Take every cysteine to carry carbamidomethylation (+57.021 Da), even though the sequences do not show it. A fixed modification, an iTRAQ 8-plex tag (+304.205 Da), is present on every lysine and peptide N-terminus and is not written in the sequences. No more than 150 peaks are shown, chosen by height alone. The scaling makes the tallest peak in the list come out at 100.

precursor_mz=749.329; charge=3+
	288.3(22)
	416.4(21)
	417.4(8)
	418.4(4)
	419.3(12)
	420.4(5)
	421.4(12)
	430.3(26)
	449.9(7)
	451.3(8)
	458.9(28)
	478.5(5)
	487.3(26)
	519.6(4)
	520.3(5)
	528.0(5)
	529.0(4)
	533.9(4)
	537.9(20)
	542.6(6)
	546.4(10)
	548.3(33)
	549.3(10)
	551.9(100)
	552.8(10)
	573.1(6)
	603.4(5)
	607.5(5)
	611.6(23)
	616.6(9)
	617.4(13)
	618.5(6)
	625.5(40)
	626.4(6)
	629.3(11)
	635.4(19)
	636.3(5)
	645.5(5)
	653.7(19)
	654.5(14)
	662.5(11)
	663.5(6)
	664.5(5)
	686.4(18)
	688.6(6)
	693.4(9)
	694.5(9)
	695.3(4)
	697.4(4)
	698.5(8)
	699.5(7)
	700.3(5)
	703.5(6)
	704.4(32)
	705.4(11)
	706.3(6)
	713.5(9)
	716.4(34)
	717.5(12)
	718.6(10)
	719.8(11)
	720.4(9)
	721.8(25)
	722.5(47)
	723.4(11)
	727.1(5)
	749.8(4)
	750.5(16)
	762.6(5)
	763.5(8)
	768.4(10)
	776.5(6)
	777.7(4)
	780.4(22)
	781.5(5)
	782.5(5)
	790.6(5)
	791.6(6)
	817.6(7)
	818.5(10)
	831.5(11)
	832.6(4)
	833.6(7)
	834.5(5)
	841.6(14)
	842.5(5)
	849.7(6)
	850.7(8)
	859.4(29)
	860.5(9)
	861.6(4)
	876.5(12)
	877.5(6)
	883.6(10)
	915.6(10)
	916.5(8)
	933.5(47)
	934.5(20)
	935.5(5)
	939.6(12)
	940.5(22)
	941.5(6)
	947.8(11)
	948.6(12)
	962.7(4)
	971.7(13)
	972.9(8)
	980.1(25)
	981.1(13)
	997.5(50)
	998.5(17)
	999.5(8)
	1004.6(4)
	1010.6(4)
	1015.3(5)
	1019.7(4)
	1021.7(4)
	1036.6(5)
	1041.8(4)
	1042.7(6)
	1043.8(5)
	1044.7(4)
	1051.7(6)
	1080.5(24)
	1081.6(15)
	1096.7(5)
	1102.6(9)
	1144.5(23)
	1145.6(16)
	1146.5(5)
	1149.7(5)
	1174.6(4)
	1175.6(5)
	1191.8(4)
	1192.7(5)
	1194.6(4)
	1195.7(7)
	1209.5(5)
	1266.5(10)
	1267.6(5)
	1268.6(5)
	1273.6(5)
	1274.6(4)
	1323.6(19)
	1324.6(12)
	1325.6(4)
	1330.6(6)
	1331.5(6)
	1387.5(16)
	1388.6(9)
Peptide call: NESSHGGEFGCSM[Oxidation]EELR
Probability: 0.99
Elemental formula: C83[13C]7H140N27[15N]O35S2
Theoretical neutral mass: 2244.9683 Da
Matched intensity: 43%
Cleavages seen: 15 of 16
Protein: Plasma membrane calcium-transporting ATPase 2 (Atp2b2, P11506)
Position in protein: 16-32
Order not fixed by the main ion series: L16-R17
Fragment assignments: 551.9 -> b8²⁺; 997.5 -> y8; 722.5 -> b4; 625.5 -> b9²⁺; 548.3 -> b2; 704.4 -> b4-H2O; 859.4 -> b5; 458.9 -> b6²⁺; 487.3 -> b7²⁺; 430.3 -> b5²⁺; 980.1 -> b15²⁺; 1144.5 -> y9; 288.3 -> y2; 940.5 -> y7; 780.4 -> y6; 635.4 -> b3; 998.5 -> y8+i; 1145.6 -> y9+i; 1387.5 -> y12; 419.3 -> b1; 723.4 -> b4+i; 546.4 -> y4; 915.6 -> b14²⁺; 768.4 -> b12-H2O²⁺; 549.3 -> b2+i; 1388.6 -> y12+i; 860.5 -> b5+i; 1102.6 -> b8; 693.4 -> y5; 1330.6 -> y11; 941.5 -> y7+i; 1331.5 -> y11+i; 781.5 -> y6+i; 636.3 -> b3+i; 520.3 -> a2; 1273.6 -> y10; 1274.6 -> y10+i

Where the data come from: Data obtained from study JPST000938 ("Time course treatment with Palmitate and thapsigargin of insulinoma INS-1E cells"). Sample organism: Rattus rattus. The sample: material: INS-1E insulinoma cells; strain: INS-1E. Proteolysis: trypsin. Spectra from LTQ Orbitrap Velos, fragmentation method CID. Fragment m/z values are accurate only to about 0.5.